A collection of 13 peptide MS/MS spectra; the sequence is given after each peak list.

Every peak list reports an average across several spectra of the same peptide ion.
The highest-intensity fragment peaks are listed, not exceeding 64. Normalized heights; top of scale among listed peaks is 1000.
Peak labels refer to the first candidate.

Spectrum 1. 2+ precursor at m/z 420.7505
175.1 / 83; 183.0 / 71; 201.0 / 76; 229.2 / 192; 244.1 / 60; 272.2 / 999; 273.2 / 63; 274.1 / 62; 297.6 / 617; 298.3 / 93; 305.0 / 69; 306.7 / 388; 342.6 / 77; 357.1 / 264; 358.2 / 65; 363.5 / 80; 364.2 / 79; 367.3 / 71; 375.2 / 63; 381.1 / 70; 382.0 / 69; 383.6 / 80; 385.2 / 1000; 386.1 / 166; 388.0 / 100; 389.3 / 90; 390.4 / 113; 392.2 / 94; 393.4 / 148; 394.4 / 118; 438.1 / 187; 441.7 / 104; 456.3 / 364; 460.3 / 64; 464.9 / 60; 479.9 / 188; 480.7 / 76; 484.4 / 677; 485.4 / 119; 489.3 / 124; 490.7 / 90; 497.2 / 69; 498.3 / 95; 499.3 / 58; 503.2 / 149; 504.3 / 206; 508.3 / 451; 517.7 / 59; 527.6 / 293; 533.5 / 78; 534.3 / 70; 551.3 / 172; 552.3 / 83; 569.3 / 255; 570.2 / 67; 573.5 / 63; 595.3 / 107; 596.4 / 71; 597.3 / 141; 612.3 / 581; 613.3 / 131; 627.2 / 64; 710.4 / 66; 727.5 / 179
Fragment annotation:
175.1 → y1 +R
272.2 → y2 +P
385.2 → y3 +I
484.4 → y4 +V
612.3 → y5 +Q
306.7 → y5^2+
727.5 → y6 +D
229.2 → b2 +ID
357.1 → b3 +Q
456.3 → b4 +V
569.3 → b5 +I
367.3 → y3-H2O
710.4 → y6-NH3
551.3 → b5-H2O
201.0 → a2
358.2 → b3 iso1
386.1 → y3 iso1
485.4 → y4 iso1
570.2 → b5 iso1
613.3 → y5 iso1
Suggested sequence: IDQVIPR 0.99

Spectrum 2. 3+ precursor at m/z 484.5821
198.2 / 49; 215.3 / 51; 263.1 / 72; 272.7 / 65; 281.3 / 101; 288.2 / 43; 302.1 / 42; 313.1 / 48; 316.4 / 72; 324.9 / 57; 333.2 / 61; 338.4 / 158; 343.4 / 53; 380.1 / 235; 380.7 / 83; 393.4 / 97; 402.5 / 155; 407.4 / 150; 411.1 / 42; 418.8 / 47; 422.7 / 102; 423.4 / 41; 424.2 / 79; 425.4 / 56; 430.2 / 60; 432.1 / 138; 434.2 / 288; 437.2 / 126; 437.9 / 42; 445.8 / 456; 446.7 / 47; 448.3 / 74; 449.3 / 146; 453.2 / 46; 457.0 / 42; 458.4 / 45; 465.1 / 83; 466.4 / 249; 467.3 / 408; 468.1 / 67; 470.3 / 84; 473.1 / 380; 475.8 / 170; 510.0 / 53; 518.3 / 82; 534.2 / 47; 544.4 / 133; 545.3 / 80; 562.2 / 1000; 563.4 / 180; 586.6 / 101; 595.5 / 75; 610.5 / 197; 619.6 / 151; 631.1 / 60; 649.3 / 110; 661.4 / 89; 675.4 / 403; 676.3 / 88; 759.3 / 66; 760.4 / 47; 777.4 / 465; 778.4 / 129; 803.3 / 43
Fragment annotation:
333.2 → y2 +WK
434.2 → y3 +T
675.4 → y5 +IQ
338.4 → y5^2+
402.5 → y6^2+ +Q
595.5 → y9^2+ +WLS
263.1 → b2 +FD
449.3 → b3 +W
649.3 → b5 +LS
777.4 → b6 +Q
393.4 → y6-H2O^2+
759.3 → b6-H2O
445.8 → y7^2+ or b7^2+
562.2 → b4 or y4
676.3 → y5 iso1
778.4 → b6 iso1
Suggested sequence: FDWLSQIQTWK 0.99

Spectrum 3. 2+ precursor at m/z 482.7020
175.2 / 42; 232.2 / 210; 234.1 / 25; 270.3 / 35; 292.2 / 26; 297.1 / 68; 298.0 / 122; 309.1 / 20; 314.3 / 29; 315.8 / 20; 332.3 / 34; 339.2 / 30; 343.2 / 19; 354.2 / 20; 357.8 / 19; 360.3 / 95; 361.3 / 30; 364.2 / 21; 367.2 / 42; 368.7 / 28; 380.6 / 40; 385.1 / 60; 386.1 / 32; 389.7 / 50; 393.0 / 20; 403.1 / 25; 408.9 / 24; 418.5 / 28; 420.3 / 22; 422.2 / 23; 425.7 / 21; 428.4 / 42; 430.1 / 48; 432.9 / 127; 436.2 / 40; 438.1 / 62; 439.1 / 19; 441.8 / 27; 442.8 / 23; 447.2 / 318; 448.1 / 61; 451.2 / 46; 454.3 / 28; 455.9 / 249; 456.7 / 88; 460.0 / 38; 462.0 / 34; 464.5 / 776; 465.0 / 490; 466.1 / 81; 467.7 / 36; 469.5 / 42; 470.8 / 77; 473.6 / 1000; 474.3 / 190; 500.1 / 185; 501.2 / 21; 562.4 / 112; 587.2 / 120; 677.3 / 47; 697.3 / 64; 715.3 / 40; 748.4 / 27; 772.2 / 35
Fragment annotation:
175.2 → y1 +R
232.2 → y2 +G
360.3 → y3 +Q
447.2 → y4 +S
562.4 → y5 +D
677.3 → y6 +D
403.1 → b4
270.3 → b3-H2O
385.1 → b4-H2O
500.1 → b5-H2O
587.2 → b6-H2O
715.3 → b7-H2O
473.6 → precursor-H2O^2+
361.3 → y3 iso1
448.1 → y4 iso1
501.2 → b5-H2O iso1
Suggested sequence: EGTDDSQGR 0.99

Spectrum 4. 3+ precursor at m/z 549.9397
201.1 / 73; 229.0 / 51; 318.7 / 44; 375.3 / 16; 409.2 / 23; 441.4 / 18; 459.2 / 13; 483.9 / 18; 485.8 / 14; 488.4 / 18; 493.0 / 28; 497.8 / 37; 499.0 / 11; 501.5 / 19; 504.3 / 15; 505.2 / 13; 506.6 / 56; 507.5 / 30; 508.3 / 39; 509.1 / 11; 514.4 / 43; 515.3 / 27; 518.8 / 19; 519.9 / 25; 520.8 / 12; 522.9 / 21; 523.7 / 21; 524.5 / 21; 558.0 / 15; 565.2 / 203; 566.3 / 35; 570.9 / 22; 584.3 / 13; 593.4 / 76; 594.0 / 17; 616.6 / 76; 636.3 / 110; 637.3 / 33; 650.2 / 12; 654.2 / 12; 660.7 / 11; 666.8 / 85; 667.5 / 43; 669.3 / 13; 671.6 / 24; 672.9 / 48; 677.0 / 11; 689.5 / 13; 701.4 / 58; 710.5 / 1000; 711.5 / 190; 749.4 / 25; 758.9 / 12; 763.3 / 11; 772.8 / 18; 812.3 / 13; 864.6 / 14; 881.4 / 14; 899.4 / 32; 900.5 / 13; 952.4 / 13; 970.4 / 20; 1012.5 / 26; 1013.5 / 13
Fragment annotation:
409.2 → y3 +M(ox)DK
508.3 → y4 +V
565.2 → y5 +G
636.3 → y6 +A
318.7 → y6^2+
749.4 → y7 +I
593.4 → y11^2+
666.8 → y12^2+ +F
710.5 → y13^2+ +S
229.0 → b2 +DL
899.4 → b8
1012.5 → b9 +I
570.9 → b11^2+ +AG
701.4 → y13-H2O^2+
497.8 → b9-H2O^2+
201.1 → a2
509.1 → y4 iso1
566.3 → y5 iso1
637.3 → y6 iso1
900.5 → b8 iso1
1013.5 → b9 iso1
Suggested sequence: DLSFAHLDIAGVM(ox)DK 0.99

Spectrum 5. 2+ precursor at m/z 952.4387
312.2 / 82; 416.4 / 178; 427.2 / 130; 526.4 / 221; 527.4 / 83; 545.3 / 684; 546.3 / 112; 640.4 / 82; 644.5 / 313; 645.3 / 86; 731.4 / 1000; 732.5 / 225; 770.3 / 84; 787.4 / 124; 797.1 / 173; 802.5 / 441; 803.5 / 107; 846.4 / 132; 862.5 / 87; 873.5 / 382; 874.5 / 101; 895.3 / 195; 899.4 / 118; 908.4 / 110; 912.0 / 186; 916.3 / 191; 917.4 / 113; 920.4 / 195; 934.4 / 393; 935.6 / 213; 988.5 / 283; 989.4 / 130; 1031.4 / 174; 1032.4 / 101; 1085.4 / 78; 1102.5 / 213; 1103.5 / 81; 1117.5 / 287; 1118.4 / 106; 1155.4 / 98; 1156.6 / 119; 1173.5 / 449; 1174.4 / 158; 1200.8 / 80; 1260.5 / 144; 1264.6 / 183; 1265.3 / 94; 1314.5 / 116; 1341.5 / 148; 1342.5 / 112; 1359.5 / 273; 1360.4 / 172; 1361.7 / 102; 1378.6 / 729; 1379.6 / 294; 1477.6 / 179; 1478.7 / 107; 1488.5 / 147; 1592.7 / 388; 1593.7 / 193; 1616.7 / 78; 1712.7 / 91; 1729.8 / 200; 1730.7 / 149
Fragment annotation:
416.4 → y3 +QIR
545.3 → y4 +E
644.5 → y5 +V
731.4 → y6 +S
802.5 → y7 +A
873.5 → y8 +A
988.5 → y9 +D
1117.5 → y10 +E
1264.6 → y11 +M(ox)
1378.6 → y12 +N
1477.6 → y13 +V
1592.7 → y14 +D
797.1 → y14^2+
846.4 → y15^2+ +V
312.2 → b3 +DPV
427.2 → b4 +D
640.4 → b6 +VN
787.4 → b7 +M(ox)
916.3 → b8 +E
1031.4 → b9 +D
1102.5 → b10 +A
1173.5 → b11 +A
1260.5 → b12 +S
1359.5 → b13 +V
1488.5 → b14 +E
1616.7 → b15 +Q
1729.8 → b16 +I
770.3 → b7-NH3
899.4 → b8-NH3
1085.4 → b10-NH3
1155.4 → b11-H2O
1341.5 → b13-H2O
1712.7 → b16-NH3
546.3 → y4 iso1
732.5 → y6 iso1
803.5 → y7 iso1
874.5 → y8 iso1
917.4 → b8 iso1
989.4 → y9 iso1
1032.4 → b9 iso1
1103.5 → b10 iso1
1118.4 → y10 iso1
1174.4 → b11 iso1
1360.4 → b13 iso1
1379.6 → y12 iso1
1478.7 → y13 iso1
1593.7 → y14 iso1
1730.7 → b16 iso1
Suggested sequence: DPVDVNM(ox)EDAASVEQIR 0.99

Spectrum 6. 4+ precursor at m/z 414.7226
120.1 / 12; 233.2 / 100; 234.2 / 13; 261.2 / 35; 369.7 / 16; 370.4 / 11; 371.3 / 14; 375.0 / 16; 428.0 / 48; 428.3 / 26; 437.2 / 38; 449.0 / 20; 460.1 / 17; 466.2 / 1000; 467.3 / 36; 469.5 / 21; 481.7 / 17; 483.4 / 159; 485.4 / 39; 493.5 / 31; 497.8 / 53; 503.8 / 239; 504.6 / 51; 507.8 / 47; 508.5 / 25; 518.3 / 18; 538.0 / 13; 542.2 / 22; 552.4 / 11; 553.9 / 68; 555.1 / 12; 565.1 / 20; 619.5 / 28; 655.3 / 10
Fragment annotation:
428.0 → y8^2+
485.4 → y9^2+ +D
553.9 → y10^2+ +H
619.5 → y11^2+ +M
466.2 → y13^3+ +SA
503.8 → y14^3+ +L
261.2 → b2 +FL
233.2 → a2
Suggested sequence: FLSAMHDLPVRGNAK 0.99

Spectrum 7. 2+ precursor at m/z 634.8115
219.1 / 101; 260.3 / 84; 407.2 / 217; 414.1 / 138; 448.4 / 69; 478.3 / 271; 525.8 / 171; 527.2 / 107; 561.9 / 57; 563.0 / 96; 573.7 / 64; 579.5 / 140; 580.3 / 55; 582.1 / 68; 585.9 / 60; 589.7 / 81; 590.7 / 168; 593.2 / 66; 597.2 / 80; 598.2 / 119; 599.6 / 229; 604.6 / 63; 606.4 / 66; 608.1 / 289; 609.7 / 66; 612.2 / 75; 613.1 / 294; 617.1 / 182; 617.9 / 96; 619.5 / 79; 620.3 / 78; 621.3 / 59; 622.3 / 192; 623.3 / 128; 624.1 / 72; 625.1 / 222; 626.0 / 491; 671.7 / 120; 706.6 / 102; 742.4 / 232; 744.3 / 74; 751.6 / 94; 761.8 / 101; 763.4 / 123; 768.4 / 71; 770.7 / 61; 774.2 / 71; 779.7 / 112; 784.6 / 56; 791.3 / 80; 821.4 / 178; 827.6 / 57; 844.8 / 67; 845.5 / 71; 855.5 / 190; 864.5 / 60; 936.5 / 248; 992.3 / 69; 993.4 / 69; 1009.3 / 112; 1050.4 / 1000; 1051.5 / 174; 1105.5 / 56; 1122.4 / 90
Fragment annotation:
260.3 → y2 +LK
407.2 → y3 +F
478.3 → y4 +A
706.6 → y6 +DI
821.4 → y7 +D
936.5 → y8 +D
1050.4 → y9 +N
525.8 → y9^2+
219.1 → b2 +AF
563.0 → b5 +NDD
791.3 → b7 +DI
1009.3 → b9 +AF
1122.4 → b10 +L
774.2 → b7-NH3
992.3 → b9-NH3
1105.5 → b10-NH3
626.0 → precursor-H2O^2+
1051.5 → y9 iso1
Suggested sequence: AFNDDDIAFLK 0.99

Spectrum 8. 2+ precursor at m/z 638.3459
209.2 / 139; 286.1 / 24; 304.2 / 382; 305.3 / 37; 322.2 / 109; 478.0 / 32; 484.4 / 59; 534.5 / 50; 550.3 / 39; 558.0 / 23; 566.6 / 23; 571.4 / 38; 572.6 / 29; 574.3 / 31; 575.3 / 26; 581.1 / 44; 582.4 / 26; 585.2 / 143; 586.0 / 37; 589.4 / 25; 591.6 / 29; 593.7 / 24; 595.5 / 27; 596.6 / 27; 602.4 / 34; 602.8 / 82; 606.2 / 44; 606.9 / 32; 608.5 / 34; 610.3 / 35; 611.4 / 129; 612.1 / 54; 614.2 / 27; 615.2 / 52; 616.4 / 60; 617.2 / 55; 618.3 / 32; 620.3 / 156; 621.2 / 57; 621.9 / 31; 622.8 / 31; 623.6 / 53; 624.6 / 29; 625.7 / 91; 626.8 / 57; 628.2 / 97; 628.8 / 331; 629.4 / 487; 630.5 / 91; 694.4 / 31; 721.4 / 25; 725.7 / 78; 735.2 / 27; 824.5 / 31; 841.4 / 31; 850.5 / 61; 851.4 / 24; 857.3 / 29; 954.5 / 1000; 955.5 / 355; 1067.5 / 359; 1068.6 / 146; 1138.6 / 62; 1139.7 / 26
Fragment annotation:
694.4 → y6
954.5 → y8 +PY
1067.5 → y9 +L
1138.6 → y10 +A
209.2 → b2 +HA
322.2 → b3 +L
582.4 → b5 +PY
620.3 → y5-NH3
304.2 → b3-H2O
611.4 → a6
629.4 → precursor-H2O^2+
621.2 → y5-NH3 iso1
955.5 → y8 iso1
1068.6 → y9 iso1
1139.7 → y10 iso1
Suggested sequence: HALPYGYVLSR 0.98

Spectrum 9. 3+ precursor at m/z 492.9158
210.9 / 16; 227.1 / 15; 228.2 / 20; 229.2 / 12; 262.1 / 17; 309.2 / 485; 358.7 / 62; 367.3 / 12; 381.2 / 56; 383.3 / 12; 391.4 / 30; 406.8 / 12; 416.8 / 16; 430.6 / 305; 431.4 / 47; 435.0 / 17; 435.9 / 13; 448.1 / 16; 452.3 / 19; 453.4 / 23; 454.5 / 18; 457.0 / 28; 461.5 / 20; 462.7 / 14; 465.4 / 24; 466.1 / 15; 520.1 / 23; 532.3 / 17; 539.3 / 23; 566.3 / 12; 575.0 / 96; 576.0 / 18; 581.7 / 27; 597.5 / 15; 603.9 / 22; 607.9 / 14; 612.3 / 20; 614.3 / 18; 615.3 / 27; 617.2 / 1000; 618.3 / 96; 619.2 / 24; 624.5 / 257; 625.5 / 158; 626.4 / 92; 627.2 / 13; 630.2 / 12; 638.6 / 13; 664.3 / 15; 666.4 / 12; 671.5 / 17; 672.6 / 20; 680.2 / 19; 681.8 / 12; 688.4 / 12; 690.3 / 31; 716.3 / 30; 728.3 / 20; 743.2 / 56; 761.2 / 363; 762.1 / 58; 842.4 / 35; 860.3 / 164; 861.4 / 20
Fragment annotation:
520.1 → y4
617.2 → y5 +P
309.2 → y5^2+
716.3 → y6 +V
358.7 → y6^2+
690.3 → b7
761.2 → b8 +A
381.2 → b8^2+
860.3 → b9 +V
430.6 → b9^2+
842.4 → b9-H2O
618.3 → y5 iso1
762.1 → b8 iso1
861.4 → b9 iso1
Suggested sequence: FTAADLAAVPEESR 0.99

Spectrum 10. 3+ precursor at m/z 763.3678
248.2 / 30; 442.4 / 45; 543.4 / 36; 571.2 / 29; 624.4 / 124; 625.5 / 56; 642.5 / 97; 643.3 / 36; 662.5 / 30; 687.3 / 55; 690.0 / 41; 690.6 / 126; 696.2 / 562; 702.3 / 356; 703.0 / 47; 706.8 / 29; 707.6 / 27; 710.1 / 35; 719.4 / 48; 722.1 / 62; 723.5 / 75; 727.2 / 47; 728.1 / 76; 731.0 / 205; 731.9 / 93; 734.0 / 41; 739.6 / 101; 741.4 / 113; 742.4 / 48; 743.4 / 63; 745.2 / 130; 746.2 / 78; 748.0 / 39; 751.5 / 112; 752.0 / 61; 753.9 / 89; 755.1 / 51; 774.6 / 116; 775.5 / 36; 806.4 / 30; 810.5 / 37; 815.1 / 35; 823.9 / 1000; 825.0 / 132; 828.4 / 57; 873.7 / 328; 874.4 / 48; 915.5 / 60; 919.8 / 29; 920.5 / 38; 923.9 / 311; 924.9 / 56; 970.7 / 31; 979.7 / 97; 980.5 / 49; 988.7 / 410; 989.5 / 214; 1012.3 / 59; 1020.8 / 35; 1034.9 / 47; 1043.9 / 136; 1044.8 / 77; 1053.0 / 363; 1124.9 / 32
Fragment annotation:
248.2 → y2 +TK
774.6 → y15^2+
823.9 → y16^2+ +V
873.7 → y17^2+ +V
923.9 → y18^2+ +T
988.7 → y19^2+ +E
702.3 → y20^3+ +Q
442.4 → b4
543.4 → b5 +T
642.5 → b6 +V
741.4 → b7 +V
739.6 → y7-H2O
979.7 → y19-H2O^2+
1043.9 → y20-H2O^2+
624.4 → b6-H2O
731.0 → y14^2+ or b14^2+
742.4 → b7 iso1
Suggested sequence: ALQETVVSSEEAESASVHADTK 0.90

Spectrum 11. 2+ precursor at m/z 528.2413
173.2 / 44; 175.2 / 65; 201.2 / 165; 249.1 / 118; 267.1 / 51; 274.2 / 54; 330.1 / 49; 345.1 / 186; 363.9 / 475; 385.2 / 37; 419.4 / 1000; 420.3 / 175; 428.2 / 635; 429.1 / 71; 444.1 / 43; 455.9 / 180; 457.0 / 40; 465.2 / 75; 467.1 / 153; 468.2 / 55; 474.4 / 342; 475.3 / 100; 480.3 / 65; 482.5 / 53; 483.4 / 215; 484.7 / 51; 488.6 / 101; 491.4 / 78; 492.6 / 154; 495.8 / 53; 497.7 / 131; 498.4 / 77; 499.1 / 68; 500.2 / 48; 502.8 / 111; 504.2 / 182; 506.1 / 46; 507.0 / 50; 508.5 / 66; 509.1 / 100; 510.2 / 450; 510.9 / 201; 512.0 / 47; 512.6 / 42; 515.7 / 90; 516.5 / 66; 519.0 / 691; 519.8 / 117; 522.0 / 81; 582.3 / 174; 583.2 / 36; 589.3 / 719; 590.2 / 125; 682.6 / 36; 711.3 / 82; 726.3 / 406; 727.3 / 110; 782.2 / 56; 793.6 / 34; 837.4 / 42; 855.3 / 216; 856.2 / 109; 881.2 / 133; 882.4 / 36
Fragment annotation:
175.2 → y1 +R
274.2 → y2 +V
345.1 → y3 +A
474.4 → y4 +E
589.3 → y5 +D
726.3 → y6 +H
363.9 → y6^2+
855.3 → y7 +E
428.2 → y7^2+
492.6 → y8^2+ +E
201.2 → b2 +AE
330.1 → b3 +E
467.1 → b4 +H
582.3 → b5 +D
711.3 → b6 +E
782.2 → b7 +A
881.2 → b8 +V
837.4 → y7-H2O
519.0 → precursor-H2O^2+
468.2 → b4 iso1
475.3 → y4 iso1
583.2 → b5 iso1
590.2 → y5 iso1
727.3 → y6 iso1
856.2 → y7 iso1
Suggested sequence: AEEHDEAVR 0.99

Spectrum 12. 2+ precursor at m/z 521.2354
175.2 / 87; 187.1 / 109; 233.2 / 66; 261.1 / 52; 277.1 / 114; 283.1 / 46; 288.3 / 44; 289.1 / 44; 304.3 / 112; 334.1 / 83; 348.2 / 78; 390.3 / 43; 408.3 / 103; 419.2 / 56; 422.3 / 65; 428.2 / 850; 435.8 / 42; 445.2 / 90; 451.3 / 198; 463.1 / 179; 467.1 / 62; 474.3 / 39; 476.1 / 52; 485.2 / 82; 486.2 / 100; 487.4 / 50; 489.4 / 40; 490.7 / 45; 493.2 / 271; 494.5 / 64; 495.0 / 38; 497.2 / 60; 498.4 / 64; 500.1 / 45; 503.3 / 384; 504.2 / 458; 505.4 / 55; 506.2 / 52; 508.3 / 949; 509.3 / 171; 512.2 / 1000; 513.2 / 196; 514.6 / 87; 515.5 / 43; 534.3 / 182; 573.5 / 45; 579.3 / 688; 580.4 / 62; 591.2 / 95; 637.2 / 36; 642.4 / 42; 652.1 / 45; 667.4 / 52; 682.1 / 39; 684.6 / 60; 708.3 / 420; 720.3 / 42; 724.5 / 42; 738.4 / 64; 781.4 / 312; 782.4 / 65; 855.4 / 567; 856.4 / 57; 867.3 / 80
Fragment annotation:
175.2 → y1 +R
304.3 → y2 +E
451.3 → y3 +F
508.3 → y4 +G
579.3 → y5 +A
708.3 → y6 +E
855.4 → y7 +F
428.2 → y7^2+
493.2 → y8^2+ +E
187.1 → b2 +GE
334.1 → b3 +F
463.1 → b4 +E
534.3 → b5 +A
591.2 → b6 +G
738.4 → b7 +F
867.3 → b8 +E
445.2 → b4-H2O
720.3 → b7-H2O
512.2 → precursor-H2O^2+
509.3 → y4 iso1
580.4 → y5 iso1
856.4 → y7 iso1
Suggested sequence: GEFEAGFER 0.99

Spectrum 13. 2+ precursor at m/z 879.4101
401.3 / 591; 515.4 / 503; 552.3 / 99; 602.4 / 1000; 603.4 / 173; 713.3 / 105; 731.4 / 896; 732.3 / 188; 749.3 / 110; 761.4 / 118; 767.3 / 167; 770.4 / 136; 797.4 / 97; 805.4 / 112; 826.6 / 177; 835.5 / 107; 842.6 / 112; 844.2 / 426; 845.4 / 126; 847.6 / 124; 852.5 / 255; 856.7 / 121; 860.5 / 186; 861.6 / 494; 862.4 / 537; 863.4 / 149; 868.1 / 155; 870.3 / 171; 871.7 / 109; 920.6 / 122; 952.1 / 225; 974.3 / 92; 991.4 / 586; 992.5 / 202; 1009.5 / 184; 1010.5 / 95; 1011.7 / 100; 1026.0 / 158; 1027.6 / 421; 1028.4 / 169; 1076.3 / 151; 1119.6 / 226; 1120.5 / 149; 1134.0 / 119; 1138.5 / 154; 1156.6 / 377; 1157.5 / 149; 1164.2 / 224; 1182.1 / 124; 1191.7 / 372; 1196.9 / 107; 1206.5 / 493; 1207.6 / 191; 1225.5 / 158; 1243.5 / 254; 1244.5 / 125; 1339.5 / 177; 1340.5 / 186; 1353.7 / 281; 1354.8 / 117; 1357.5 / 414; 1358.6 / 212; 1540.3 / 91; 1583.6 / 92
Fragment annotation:
401.3 → y3 +PER
515.4 → y4 +N
602.4 → y5 +S
731.4 → y6 +E
991.4 → y8 +LF
1119.6 → y9 +Q
1206.5 → y10 +S
1353.7 → y11 +F
770.4 → y13^2+ +GE
844.2 → y14^2+ +F
552.3 → b5
767.3 → b7 +SQ
1027.6 → b9 +LF
1156.6 → b10 +E
1243.5 → b11 +S
1357.5 → b12 +N
1583.6 → b14 +PE
713.3 → y6-H2O
860.5 → y7-H2O
749.3 → b7-H2O
862.4 → b8-H2O
1009.5 → b9-H2O
1138.5 → b10-H2O
1225.5 → b11-H2O
870.3 → precursor-H2O^2+
603.4 → y5 iso1
732.3 → y6 iso1
863.4 → b8-H2O iso1
992.5 → y8 iso1
1028.4 → b9 iso1
1120.5 → y9 iso1
1157.5 → b10 iso1
1207.6 → y10 iso1
1244.5 → b11 iso1
1354.8 → y11 iso1
1358.6 → b12 iso1
Suggested sequence: AFGEFSQLFESNPER 0.99

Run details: Species: Schizosaccharomyces pombe. Peptides were fragmented with CID. Fragment tolerance: 0.5 m/z.